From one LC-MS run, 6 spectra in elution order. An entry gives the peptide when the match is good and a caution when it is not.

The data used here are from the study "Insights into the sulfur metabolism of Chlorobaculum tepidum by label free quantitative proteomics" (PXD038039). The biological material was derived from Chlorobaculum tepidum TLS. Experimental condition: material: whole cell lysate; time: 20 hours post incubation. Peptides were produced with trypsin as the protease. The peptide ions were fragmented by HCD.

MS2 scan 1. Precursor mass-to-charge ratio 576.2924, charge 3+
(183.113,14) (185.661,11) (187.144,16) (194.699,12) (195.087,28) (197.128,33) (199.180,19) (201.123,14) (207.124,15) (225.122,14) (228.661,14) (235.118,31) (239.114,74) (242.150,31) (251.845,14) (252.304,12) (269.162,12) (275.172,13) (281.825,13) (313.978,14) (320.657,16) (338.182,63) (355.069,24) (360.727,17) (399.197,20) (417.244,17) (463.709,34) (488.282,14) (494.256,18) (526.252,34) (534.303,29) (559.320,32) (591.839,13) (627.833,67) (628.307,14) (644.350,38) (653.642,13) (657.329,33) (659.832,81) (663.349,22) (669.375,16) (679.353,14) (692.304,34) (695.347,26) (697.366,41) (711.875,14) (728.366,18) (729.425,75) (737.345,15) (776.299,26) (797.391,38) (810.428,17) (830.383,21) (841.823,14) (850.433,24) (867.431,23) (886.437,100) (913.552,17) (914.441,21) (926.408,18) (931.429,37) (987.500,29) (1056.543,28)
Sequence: THVPVYVTENM[Oxidation]VGHK
Reliability: highly likely, 90%
Could also be: nothing close
Chemical formula: C76H119N21O23S | Organism: Chlorobaculum tepidum
Ion assignments:
- y7, 830.383
- y8, 931.429
- y12^2, 695.347
- b2, 239.114
- b3, 338.182
- b5, 534.303
- b6, 697.366
- y8-CH4SO, 867.431
- y12-CH4SO^2, 663.349
- b6-H2O, 679.353
- a6, 669.375

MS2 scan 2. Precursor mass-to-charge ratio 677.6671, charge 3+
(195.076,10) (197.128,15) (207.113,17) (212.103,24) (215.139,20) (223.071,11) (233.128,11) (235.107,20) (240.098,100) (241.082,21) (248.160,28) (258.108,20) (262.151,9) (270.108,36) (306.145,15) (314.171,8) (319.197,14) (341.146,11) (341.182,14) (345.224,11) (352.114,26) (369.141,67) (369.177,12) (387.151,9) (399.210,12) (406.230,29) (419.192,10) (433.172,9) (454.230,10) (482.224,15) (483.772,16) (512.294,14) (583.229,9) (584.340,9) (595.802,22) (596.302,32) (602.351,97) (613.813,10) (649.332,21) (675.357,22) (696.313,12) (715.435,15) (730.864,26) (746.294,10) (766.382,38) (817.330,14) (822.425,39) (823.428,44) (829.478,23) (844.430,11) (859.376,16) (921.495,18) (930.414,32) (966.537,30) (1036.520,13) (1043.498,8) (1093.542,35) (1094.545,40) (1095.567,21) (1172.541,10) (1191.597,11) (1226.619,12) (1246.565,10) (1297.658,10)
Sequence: EQEIAYAMEHNIPVSATK
Reliability: almost certain, 99%
Could also be: nothing close
Chemical formula: C88H139N23O30S | Organism: Chlorobaculum tepidum
Ion assignments:
- y2, 248.160
- y3, 319.197
- y4, 406.230
- y6, 602.351
- y7, 715.435
- y8, 829.478
- y9, 966.537
- y9^2, 483.772
- y11, 1226.619
- y11^2, 613.813
- y12, 1297.658
- y12^2, 649.332
- y13^2, 730.864
- y14^2, 766.382
- b2, 258.108
- b3, 387.151
- y6-H2O, 584.340
- b2-H2O, 240.098
- b2-NH3, 241.082
- b3-H2O, 369.141
- b4-H2O, 482.224
- int(PV), 197.128
- int(AY-CO), 207.113
- int(AY), 235.107
- int(AYA), 306.145
- int(EIA), 314.171

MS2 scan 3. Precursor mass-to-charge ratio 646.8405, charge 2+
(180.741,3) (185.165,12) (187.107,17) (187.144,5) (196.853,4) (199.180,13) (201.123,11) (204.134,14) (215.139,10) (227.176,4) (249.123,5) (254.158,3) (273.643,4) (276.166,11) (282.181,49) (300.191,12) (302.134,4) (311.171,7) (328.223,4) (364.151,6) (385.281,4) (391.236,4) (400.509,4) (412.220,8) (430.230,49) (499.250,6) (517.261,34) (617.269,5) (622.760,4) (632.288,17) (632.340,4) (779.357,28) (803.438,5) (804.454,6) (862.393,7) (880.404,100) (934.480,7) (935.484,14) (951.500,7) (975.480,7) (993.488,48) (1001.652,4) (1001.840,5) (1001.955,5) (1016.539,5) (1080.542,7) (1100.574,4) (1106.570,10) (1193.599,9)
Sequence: VSIITFDSPEGK
Reliability: almost certain, 99%
Could also be: nothing close
Chemical formula: C58H93N13O20 | Organism: Chlorobaculum tepidum
Ion assignments:
- y2, 204.134
- y4, 430.230
- y5, 517.261
- y6, 632.288
- y7, 779.357
- y8, 880.404
- y9, 993.488
- y10, 1106.570
- y11, 1193.599
- b2, 187.107
- b3, 300.191
- y4-H2O, 412.220
- y5-H2O, 499.250
- y8-H2O, 862.393
- y9-H2O, 975.480
- b3-H2O, 282.181
- int(IT-CO), 187.144
- int(II-CO), 199.180
- int(SI), 201.123
- int(IT), 215.139
- int(II), 227.176
- int(TF), 249.123
- int(IIT), 328.223
- int(TFD), 364.151

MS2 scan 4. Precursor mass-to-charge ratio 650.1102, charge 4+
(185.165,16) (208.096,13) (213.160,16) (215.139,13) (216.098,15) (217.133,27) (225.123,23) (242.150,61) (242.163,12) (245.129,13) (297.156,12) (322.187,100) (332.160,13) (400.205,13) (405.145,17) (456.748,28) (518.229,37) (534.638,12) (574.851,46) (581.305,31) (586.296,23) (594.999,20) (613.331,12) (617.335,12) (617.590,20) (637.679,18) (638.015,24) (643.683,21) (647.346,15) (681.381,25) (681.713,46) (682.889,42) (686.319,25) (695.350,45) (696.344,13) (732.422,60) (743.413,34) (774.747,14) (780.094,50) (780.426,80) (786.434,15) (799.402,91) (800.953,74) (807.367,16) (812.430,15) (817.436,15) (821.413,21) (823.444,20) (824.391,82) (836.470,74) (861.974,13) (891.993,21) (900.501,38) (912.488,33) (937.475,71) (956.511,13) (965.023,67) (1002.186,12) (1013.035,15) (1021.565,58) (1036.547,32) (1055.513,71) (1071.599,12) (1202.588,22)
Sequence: LQQSVLEQAHVTDAFYIRPLIR
Reliability: highly likely, 90%
Could also be: nothing close
Chemical formula: C118H189N33O33 | Organism: Chlorobaculum tepidum
Ion assignments:
- y9^2, 574.851
- y11^2, 682.889
- y12^2, 732.422
- y13^2, 800.953
- y14^2, 836.470
- y15^2, 900.501
- y16^2, 965.023
- y16^3, 643.683
- y17^2, 1021.565
- y17^3, 681.381
- y19^3, 743.413
- b2, 242.150
- b11^2, 617.335
- y15-NH3^2, 891.993
- y16-NH3^2, 956.511
- b2-NH3, 225.123
- b7-H2O, 780.426
- y17^3+i, 681.713

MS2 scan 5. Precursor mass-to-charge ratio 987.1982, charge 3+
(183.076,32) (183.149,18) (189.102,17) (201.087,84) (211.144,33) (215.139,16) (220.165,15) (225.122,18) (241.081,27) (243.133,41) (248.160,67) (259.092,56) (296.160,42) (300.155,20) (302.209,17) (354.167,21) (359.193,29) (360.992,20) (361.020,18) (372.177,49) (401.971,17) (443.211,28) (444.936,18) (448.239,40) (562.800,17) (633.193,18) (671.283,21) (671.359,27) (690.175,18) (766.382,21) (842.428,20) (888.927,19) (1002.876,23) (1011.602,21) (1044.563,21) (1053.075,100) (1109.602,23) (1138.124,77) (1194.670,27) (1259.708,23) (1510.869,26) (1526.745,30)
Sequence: EALEEIGLPIVIRPSFTLGGTGGGFAETK
Reliability: highly likely, 90%
Could also be: nothing close
Chemical formula: C134H215N33O42 | Organism: Chlorobaculum tepidum
Ion assignments:
- y2, 248.160
- y3^2, 189.102
- y4, 448.239
- y8, 766.382
- y16, 1526.745
- y21^2, 1053.075
- y22^2, 1109.602
- y23^2, 1138.124
- y24^2, 1194.670
- b2, 201.087
- b4, 443.211
- y3-H2O, 359.193
- y21-NH3^2, 1044.563
- b2-H2O, 183.076
- b3-H2O, 296.160
- b12-H2O, 1259.708
- int(LP-CO), 183.149
- int(LP), 211.144
- int(TL), 215.139
- int(LE-H2O), 225.122
- int(EE-H2O), 241.081
- int(LE), 243.133
- int(EE), 259.092
- int(EIG), 300.155
- int(LEE-H2O), 354.167
- int(LEE), 372.177

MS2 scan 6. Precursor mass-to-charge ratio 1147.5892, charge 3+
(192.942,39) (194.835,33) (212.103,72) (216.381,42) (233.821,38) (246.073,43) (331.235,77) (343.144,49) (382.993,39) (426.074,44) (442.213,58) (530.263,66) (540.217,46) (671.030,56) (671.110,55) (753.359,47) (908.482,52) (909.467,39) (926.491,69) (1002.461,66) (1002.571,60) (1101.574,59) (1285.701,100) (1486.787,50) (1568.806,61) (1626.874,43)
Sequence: AVGSSQPISVPNMVLNTIM[Oxidation]AEALDDLNAEILAK
Reliability: about even, 45%
Could also be: AVGSSQPISVPNM[Oxidation]VLNTIMAEALDDLNAEILAK - less likely, 15%
Ion assignments under the best match:
- y3, 331.235
- y10, 1101.574
- y12, 1285.701
- b6, 530.263
- b10, 926.491
- b10-H2O, 908.482
- b10-NH3, 909.467
- int(PNM), 343.144
- int(VPNM), 442.213